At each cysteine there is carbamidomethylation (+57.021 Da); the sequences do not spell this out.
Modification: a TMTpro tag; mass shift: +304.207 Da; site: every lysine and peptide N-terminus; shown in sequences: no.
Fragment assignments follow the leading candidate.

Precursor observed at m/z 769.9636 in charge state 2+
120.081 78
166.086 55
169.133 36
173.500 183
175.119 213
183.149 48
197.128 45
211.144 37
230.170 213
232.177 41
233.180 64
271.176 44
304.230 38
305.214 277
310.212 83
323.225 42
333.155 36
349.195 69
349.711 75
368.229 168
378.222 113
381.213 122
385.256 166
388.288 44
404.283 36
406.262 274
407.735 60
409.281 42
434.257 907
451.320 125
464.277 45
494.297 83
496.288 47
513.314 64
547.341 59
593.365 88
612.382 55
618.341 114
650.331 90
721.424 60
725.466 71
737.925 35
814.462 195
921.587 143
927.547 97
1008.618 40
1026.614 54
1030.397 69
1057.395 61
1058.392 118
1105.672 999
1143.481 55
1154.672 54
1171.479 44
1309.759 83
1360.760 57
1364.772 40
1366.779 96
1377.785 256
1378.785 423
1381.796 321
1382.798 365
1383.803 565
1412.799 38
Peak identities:
| m/z | ion |
|---|---|
| 169.133 | internal PV-CO |
| 175.119 | y1+ |
| 183.149 | internal PL-CO |
| 197.128 | internal PV |
| 211.144 | internal PL |
| 271.176 | y2-NH3+ |
| 305.214 | intact tag |
| 310.212 | internal PVL |
| 368.229 | y3-NH3+ |
| 381.213 | internal PSPV |
| 385.256 | y3+ |
| 406.262 | a1+ |
| 409.281 | internal PVLV |
| 434.257 | b1+ |
| 494.297 | internal PSPVL |
| 496.288 | y4-NH3+ |
| 513.314 | y4+ |
| 593.365 | internal PSPVLV |
| 612.382 | y5+ |
| 618.341 | b3+ |
| 725.466 | y6+ |
| 814.462 | b5+ |
| 921.587 | y8+ |
| 927.547 | b6+ |
| 1008.618 | y9+ |
| 1026.614 | b7+ |
| 1105.672 | y10+ |
| 1154.672 | b8+ |
Candidate: EPSPVLVQPLR (0.99)
Modifications: only the fixed ones | Monoisotopic mass: 1537.9153 Da | Precursor mass error: -1.7 ppm | Intensity explained: 52% | Backbone bonds with an ion: 8 of 10 | Source protein: La ribonucleoprotein 4 (Larp4, A0A8I6ABX4) | Protein positions: 627-637 | Protein's organism: Rattus norvegicus | Measured neutral mass: 1537.913 Da | Residues whose order the peaks leave open: P4-V5, P9-L10

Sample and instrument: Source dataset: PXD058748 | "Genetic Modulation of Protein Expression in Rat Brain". In terms of species, the sample is from Rattus norvegicus. Recorded for this sample: material: whole brain. Enzyme: trypsin. Acquisition: HCD on Orbitrap Fusion.